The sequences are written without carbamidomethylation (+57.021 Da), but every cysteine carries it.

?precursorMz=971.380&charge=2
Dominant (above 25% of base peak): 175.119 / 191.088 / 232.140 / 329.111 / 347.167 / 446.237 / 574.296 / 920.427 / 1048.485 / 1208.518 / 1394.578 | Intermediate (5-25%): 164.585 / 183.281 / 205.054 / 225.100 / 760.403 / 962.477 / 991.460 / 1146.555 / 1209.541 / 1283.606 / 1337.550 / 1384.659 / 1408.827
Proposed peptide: DGCSQGECGACSVQVDGR (near certain, 99%)
Modifications: only the fixed ones | Formula: C71H116N26O32S3 | Monoisotopic mass: 1940.7411 Da | Bond coverage: 12 of 17 | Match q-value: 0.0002 | Observed mass: 1940.745 Da | Residues whose order the peaks leave open: D1-Q5, S12-V13
Interpreted peaks: 1394.58 is y13, 232.14 is y2, 1208.52 is y11, 574.30 is y5, 1048.49 is y10, 175.12 is y1, 347.17 is y3, 920.43 is y8, 446.24 is y4, 1337.55 is y12, 991.46 is y9, 760.40 is y7

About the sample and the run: Sample: Streptomyces rimosus subsp. rimosus. Sample details: material: cells. Cleavage enzyme: trypsin. The instrument used was Q Exactive HF. Note that fragments of known charge are reported as if singly charged.